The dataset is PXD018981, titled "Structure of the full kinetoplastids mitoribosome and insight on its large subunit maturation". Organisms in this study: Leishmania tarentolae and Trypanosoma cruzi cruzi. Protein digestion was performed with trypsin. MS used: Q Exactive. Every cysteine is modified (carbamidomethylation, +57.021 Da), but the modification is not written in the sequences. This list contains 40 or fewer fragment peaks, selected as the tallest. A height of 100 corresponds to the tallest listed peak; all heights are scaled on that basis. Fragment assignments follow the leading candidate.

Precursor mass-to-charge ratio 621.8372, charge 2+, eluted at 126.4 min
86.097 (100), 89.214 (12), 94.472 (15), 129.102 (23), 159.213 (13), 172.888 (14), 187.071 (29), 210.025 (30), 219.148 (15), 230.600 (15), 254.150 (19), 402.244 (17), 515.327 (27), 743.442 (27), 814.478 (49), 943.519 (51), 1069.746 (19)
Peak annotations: y3 +NLR = 402.244 | y4 +I = 515.327 | y6 +EV = 743.442 | y7 +A = 814.478 | y8 +E = 943.519 | b2 +EG = 187.071 | L/I immonium = 86.097
Candidates:
* EGIEAEVINLR (prob. 99%)
PTMs: none; Monoisotopic mass: 1241.6616 Da; Precursor error: -1.4 ppm; Explained intensity: 63%; Backbone bonds with an ion: 6 of 10; Residues whose order the peaks leave open: E1-G2, E6-V7, N9-R11